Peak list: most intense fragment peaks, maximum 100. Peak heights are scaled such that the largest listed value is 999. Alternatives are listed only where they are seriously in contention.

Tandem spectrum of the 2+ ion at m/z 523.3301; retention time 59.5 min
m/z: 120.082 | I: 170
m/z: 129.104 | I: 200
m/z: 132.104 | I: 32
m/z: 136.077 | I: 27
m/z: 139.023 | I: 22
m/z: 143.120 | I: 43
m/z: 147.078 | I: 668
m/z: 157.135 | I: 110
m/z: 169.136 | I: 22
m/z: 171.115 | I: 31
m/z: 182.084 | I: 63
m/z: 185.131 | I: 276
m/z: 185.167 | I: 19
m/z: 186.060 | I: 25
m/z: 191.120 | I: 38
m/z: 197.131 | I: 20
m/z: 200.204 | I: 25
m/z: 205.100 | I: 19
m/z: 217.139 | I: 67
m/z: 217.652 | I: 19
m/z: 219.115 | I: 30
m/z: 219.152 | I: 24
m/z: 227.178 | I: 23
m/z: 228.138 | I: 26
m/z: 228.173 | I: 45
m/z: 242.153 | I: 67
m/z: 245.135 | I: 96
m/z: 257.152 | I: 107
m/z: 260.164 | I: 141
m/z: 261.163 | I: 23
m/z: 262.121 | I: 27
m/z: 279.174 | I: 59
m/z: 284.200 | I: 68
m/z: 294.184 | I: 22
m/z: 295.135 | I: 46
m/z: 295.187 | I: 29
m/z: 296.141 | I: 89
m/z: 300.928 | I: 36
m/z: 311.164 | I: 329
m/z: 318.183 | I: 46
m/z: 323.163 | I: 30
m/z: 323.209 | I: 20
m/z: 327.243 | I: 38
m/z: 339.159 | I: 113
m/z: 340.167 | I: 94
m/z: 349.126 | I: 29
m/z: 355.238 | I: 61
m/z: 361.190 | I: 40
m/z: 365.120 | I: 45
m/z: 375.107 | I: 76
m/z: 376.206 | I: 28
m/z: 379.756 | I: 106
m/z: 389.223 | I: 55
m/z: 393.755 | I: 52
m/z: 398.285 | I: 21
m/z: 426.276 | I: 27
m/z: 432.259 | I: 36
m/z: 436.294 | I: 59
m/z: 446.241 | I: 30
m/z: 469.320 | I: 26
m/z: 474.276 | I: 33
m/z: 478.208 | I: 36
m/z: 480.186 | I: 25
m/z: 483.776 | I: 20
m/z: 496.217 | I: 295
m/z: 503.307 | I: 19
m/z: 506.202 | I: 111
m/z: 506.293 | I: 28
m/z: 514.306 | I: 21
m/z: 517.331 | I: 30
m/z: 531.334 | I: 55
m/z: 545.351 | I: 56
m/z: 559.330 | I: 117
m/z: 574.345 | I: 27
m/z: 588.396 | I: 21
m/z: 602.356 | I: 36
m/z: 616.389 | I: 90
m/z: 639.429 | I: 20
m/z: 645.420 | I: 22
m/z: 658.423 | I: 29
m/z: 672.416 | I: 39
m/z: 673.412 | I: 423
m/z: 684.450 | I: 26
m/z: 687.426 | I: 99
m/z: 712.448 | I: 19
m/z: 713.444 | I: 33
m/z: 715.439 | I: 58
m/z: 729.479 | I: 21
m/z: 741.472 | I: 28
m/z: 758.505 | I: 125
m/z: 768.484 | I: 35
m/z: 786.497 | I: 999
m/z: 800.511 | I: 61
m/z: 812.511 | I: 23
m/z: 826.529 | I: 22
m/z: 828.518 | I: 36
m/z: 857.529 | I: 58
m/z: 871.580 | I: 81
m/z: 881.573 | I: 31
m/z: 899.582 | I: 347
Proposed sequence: VKGFLAGILAG - almost certain, 99%
Theoretical neutral mass: 1044.6332 Da; Explained intensity: 45%; Bonds covered: 6 of 10; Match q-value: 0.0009; From protein: YtxH domain-containing protein (C122C_1006, A0A9Q3XVQ0); Taxon: Leuconostoc gasicomitatum; Observed mass: 1044.646 Da; Residues the ladder does not order: V1-K2, G3-L5, A10-G11
Interpreted peaks: 786.497: b8, 147.078: y2, 673.412: b7, 899.582: b9, 120.082: Imm-F, 260.164: y3, 758.505: a8, 616.389: b6, 284.200: internal GIL, 242.153: y3-H2O, 355.238: y4-H2O, 545.351: b5, 389.223: internal GFLA, 393.755: b8^2+, 318.183: internal GFL, 228.173: b2, 768.484: b8-H2O, 881.573: b9-H2O, 645.420: a7, 588.396: a6

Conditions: Sample details: material: bacterial cells; medium: meat simulation medium; time: exponential growth phase. The digestion used trypsin. Instrument: Q Exactive HF-X, HCD.